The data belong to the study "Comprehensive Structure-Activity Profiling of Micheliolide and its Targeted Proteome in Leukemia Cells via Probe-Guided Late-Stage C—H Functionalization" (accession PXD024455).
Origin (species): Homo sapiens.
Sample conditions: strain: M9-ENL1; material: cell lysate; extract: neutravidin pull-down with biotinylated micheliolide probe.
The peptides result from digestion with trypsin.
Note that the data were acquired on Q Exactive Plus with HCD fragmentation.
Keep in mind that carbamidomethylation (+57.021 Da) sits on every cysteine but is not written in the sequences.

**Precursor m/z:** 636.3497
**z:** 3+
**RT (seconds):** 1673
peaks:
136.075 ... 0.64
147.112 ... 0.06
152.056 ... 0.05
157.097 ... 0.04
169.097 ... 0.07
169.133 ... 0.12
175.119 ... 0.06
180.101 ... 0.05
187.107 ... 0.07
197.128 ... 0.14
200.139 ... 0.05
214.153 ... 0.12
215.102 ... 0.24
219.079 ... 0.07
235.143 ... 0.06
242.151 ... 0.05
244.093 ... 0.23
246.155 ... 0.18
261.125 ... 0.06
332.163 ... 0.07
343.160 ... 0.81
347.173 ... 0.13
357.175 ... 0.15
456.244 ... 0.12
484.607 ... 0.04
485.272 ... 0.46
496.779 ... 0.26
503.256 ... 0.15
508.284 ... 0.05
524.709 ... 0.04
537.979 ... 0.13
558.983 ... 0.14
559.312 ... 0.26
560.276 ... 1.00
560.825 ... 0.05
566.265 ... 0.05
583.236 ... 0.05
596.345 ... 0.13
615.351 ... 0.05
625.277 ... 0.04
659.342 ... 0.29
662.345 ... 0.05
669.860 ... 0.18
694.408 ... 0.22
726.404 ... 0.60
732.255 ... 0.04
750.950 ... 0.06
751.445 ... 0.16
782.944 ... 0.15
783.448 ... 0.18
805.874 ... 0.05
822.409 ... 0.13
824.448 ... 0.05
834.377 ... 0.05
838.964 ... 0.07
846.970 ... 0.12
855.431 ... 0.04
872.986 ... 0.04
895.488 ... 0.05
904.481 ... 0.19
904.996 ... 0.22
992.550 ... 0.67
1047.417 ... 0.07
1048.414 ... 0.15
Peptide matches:
  VDQIIM(+15.99)AKPAGGPKPPSGK [99%]
Mods: oxidation on M6
Calculated mass: 1906.0346 Da
Precursor error: -3.8 ppm
Cleavages seen: 11 of 18
Source protein: T-complex protein 1 subunit theta (CCT8, P50990)
Neutral mass: 1906.027 Da
Stretches of unproven order: A10-K14, P15-G18
Fragment ions:
* 147.112 = y1
* 485.272 = y5
* 895.488 = y10
* 992.550 = y11
* 496.779 = y11++
* 560.825 = y12++
* 596.345 = y13++
* 669.860 = y14++
* 726.404 = y15++
* 782.944 = y16++
* 846.970 = y17++
* 904.481 = y18++
* 215.102 = b2
* 343.160 = b3
* 456.244 = b4
* 694.408 = y15-CH4SO++
* 750.950 = y16-CH4SO++
* 187.107 = a2
* 169.097 = int PA
* 200.139 = int AK
* 214.153 = int QI-CO
* 219.079 = int M(+15.99)A
* 242.151 = int QI
* 244.093 = int DQ
* 261.125 = int IM(+15.99)
* 332.163 = int IM(+15.99)A
* 347.173 = int M(+15.99)AK
* 357.175 = int DQI
* 508.284 = int PAGGPK
* 783.448 = y16++ 13C